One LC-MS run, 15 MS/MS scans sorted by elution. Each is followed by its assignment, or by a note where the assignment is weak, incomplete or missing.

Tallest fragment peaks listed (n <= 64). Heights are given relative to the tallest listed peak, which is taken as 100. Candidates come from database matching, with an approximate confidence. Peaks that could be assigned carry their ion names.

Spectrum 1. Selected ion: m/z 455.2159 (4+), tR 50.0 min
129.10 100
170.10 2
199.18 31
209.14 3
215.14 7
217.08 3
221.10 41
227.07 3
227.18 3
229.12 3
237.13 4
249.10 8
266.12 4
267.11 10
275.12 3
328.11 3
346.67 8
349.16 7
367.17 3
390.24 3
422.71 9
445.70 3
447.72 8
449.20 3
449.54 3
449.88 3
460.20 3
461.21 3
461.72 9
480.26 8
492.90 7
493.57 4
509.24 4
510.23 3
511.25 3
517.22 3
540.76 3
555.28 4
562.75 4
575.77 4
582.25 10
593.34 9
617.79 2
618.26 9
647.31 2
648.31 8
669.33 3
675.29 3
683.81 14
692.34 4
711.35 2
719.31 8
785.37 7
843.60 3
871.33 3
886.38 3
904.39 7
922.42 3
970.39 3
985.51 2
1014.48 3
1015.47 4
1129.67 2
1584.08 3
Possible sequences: unidentified

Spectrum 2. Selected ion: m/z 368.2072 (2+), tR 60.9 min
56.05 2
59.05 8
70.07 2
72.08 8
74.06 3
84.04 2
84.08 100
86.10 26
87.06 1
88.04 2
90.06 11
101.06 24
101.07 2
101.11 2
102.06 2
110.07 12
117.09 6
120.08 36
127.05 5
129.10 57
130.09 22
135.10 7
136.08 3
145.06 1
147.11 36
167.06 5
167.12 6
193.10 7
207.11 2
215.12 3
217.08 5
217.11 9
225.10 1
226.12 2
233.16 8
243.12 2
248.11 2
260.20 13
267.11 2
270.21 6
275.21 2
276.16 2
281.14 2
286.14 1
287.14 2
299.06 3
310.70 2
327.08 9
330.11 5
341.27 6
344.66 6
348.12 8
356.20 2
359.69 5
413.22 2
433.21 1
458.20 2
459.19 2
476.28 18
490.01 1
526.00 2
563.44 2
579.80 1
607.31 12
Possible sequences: no reliable match

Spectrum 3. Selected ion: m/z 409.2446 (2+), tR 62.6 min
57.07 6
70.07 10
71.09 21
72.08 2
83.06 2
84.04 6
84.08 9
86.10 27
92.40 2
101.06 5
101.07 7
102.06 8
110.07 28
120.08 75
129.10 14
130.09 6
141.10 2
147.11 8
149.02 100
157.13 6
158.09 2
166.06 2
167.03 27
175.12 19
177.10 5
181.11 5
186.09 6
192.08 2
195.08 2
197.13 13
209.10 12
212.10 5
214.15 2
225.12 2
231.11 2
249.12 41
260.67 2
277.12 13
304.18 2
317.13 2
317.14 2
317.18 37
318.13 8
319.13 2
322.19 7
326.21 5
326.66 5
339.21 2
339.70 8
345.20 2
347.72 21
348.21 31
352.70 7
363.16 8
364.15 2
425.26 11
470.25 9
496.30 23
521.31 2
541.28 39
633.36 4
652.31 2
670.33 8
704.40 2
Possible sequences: unassigned

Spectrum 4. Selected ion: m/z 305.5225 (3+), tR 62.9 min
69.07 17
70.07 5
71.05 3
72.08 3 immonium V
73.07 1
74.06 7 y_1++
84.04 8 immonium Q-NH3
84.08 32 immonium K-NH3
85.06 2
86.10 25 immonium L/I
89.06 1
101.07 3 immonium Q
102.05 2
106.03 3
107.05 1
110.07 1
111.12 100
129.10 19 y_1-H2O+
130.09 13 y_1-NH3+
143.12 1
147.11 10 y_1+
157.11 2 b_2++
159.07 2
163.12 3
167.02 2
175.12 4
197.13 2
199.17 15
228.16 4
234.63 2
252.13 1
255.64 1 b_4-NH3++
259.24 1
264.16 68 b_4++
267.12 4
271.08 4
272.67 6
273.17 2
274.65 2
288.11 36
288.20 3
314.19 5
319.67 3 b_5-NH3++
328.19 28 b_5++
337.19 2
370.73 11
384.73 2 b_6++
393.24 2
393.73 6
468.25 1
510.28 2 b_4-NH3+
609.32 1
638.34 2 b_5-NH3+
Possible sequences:
* RRVDQLK, probability 50%
* none of these, probability 50%

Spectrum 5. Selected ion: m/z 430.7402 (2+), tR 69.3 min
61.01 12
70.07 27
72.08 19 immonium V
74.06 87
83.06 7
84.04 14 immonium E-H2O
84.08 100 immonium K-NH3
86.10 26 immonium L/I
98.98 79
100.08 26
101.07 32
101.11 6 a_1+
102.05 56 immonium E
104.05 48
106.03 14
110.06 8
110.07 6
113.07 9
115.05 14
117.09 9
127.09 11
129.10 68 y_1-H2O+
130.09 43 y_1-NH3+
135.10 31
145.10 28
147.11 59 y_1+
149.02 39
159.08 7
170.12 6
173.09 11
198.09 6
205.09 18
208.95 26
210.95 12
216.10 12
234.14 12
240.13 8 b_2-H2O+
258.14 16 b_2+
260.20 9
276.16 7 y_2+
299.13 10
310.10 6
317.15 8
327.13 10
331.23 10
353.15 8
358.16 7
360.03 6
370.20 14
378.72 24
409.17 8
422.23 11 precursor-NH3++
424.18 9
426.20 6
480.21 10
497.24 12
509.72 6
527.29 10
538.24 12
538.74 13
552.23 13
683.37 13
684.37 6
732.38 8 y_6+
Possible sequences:
* KEDLVEK, probability 55%
* none of these, probability 45%

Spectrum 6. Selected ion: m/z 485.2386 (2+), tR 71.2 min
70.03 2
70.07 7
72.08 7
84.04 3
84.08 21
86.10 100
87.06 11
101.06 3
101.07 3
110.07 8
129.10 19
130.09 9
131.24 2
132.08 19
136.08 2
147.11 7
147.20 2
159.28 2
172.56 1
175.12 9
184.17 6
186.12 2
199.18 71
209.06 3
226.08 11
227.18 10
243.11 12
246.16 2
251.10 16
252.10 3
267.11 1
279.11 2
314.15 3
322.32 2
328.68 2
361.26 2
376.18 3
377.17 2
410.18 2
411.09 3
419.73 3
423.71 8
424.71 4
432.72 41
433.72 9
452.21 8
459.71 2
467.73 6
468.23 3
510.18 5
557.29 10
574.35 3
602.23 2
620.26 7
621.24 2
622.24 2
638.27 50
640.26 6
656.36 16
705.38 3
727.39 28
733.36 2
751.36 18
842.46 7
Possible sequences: unassigned

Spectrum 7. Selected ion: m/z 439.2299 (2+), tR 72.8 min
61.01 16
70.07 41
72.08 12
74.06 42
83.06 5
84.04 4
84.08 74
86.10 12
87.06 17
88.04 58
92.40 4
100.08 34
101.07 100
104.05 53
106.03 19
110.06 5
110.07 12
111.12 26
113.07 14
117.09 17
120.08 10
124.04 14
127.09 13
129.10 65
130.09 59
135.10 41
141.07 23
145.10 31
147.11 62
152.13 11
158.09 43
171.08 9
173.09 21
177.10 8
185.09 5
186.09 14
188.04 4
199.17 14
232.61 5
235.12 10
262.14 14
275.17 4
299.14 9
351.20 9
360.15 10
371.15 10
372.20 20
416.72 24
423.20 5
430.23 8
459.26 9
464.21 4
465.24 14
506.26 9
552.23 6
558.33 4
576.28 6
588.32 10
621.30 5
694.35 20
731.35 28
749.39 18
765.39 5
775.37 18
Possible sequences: unassigned

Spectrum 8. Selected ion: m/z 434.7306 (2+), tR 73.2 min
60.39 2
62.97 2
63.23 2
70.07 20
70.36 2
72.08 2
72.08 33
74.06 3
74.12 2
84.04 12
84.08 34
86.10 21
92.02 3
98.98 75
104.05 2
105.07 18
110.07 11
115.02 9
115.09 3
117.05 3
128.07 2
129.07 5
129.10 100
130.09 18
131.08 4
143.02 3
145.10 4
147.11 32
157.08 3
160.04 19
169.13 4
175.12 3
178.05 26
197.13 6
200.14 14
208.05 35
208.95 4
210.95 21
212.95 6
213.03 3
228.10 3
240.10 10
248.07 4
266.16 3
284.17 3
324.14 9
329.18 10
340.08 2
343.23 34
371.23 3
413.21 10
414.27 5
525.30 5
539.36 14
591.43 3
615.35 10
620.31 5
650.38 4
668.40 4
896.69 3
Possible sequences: no confident match
Several fragments fit a peptide of similar m/z: AKEPVPVK (2+), giving 147.11 y_1+, 200.14 b_2+, 329.18 b_3+, 343.23 y_3+, 525.30 b_5+, 539.36 y_5+, 668.40 y_6+

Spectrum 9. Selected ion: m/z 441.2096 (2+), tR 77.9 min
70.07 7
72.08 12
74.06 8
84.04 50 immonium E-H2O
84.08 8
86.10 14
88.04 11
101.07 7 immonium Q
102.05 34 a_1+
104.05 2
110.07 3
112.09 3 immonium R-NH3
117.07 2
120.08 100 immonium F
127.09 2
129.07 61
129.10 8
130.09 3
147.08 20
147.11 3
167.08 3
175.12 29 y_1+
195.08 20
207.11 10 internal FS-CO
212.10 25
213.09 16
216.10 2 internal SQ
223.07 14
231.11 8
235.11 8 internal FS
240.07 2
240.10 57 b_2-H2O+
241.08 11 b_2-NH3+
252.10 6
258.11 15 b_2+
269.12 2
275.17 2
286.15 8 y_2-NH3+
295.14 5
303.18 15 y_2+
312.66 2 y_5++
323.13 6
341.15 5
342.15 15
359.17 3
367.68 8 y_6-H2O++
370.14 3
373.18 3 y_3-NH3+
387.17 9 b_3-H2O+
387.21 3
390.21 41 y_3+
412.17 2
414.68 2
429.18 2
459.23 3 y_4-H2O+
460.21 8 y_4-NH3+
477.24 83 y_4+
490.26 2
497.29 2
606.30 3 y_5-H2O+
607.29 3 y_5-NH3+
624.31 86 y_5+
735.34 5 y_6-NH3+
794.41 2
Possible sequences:
* EQFSSQR, probability 95%
Taxon: Helicobacter pylori

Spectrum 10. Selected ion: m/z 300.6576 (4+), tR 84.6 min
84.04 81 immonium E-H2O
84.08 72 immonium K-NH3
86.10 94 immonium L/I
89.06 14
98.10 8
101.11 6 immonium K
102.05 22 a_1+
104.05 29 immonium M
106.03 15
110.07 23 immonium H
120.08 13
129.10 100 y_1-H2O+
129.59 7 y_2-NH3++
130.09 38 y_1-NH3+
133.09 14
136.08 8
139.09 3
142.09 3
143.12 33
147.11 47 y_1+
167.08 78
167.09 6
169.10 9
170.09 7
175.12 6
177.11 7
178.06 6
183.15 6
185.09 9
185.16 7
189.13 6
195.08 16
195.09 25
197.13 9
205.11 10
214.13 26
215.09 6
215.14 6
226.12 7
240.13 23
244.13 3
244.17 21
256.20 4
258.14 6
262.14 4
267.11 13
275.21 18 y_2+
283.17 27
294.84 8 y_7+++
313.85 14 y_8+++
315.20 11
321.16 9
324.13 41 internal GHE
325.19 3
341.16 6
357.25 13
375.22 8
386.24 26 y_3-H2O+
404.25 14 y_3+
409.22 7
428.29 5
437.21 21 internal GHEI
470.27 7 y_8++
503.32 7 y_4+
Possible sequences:
* EMGHEIVEKK, probability 95%
Taxon: Helicobacter pylori

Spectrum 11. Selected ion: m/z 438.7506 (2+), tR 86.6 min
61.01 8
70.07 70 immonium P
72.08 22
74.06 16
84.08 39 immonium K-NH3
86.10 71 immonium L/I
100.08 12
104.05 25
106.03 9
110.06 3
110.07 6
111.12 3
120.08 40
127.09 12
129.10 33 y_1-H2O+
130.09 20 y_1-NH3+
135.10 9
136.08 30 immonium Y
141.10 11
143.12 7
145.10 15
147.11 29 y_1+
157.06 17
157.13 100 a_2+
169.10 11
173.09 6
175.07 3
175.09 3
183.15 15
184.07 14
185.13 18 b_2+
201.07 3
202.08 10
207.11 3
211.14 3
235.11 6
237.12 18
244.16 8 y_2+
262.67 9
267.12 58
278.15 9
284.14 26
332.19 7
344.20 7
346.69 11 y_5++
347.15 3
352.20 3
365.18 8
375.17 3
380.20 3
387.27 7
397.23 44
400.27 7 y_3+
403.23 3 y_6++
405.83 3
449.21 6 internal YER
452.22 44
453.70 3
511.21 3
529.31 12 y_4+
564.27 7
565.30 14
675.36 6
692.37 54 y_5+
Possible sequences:
* AIYERPK, probability 95%

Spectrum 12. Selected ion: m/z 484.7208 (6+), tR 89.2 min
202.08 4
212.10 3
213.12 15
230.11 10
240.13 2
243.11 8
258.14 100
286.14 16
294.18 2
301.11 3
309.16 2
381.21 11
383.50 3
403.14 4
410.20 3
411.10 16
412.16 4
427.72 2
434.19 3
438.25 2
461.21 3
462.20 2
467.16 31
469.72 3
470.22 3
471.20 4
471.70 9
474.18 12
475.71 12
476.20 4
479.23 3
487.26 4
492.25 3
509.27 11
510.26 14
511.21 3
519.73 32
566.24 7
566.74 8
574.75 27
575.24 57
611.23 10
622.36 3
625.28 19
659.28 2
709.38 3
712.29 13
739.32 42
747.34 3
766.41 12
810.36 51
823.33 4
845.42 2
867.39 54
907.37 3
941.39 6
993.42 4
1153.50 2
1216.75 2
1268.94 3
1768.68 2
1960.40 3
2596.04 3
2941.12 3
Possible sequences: not identified

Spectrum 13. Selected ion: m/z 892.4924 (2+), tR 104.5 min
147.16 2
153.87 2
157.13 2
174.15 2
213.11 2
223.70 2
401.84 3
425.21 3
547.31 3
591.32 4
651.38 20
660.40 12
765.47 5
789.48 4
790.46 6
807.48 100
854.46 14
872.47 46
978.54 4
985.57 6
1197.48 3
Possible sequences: no reliable match

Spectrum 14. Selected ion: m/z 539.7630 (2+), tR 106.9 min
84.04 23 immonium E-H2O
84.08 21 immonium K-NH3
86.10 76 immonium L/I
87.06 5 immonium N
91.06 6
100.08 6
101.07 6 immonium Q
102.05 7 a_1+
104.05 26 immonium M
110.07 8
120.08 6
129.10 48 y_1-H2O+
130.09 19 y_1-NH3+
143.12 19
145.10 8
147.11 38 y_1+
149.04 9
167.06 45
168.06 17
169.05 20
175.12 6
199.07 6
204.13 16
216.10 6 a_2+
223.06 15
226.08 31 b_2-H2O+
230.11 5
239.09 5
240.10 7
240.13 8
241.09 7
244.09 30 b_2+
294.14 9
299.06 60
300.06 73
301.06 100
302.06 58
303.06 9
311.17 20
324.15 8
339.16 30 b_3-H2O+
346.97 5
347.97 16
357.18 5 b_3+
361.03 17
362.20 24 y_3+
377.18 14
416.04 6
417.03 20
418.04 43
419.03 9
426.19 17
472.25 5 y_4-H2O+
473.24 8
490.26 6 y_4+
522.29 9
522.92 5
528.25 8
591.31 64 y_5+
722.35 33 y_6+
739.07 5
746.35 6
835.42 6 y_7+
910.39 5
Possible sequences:
* ENLMTQSQK, probability 98%

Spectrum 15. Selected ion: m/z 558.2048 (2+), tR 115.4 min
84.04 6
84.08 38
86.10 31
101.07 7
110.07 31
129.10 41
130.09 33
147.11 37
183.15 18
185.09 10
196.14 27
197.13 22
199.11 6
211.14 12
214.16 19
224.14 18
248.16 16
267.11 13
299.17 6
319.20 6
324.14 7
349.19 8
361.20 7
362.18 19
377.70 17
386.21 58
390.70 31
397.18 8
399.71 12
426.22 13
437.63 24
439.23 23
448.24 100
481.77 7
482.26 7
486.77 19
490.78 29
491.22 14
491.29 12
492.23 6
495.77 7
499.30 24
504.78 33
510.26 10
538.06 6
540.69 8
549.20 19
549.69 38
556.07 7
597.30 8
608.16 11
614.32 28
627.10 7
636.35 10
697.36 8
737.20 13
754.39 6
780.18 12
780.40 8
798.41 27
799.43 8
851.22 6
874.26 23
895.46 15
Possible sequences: unassigned

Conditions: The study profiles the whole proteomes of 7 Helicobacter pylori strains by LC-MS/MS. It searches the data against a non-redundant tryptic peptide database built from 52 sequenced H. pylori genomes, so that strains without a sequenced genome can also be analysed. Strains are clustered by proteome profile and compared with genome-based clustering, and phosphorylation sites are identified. Sample details: organism: Helicobacter pylori. Protease for the digest: trypsin.